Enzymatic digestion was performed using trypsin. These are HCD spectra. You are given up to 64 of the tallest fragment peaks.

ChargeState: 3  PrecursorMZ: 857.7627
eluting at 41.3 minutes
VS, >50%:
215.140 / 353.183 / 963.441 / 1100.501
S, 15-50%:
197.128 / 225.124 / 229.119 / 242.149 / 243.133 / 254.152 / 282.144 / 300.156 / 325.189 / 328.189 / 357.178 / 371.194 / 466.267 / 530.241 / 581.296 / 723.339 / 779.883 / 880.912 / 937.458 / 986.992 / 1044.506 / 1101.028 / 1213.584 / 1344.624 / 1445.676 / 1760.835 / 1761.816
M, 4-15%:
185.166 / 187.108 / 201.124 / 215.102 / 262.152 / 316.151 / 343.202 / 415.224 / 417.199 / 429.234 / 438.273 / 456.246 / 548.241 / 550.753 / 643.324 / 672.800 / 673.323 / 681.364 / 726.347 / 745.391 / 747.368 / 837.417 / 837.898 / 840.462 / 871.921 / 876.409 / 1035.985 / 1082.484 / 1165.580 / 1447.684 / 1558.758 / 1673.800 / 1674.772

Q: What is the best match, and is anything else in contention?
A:
1. ELGAIDVISDITMIHSENEEISR 99%

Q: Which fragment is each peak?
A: DV-CO internal = 187.108, IS internal = 201.124, DV internal = 215.102, a2+ = 215.140, b2-H2O+ = 225.124, ID internal = 229.119, LGA internal = 242.149, b2+ = 243.133, y2+ = 262.152, b3-H2O+ = 282.144, b3+ = 300.156, ISD internal = 316.151, IDV internal = 328.189, b4-H2O+ = 353.183, GAID internal = 357.178, b4+ = 371.194, SDIT internal = 417.199, ISDI internal = 429.234, b5-H2O+ = 466.267, y9++ = 550.753, b6-H2O+ = 581.296, y12++ = 723.339, y6+ = 747.368, y13++ = 779.883, y7+ = 876.409, y15++ = 880.912, y16++ = 937.458, y8+ = 963.441, y17++ = 986.992, y18-NH3++ = 1035.985, y18++ = 1044.506, y9-H2O+ = 1082.484, y9+ = 1100.501, y10+ = 1213.584, y11+ = 1344.624, y12+ = 1445.676, y13+ = 1558.758, y14+ = 1673.800, y15+ = 1760.835

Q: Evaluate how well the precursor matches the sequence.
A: Theory gives m/z 857.7584; the error is then +5.0 ppm.

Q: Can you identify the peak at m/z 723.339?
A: Identity of m/z 723.339: y12++ - the last 12 residues (TMIHSENEEISR), charge 2+.

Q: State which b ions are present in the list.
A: b2, b3 and b4.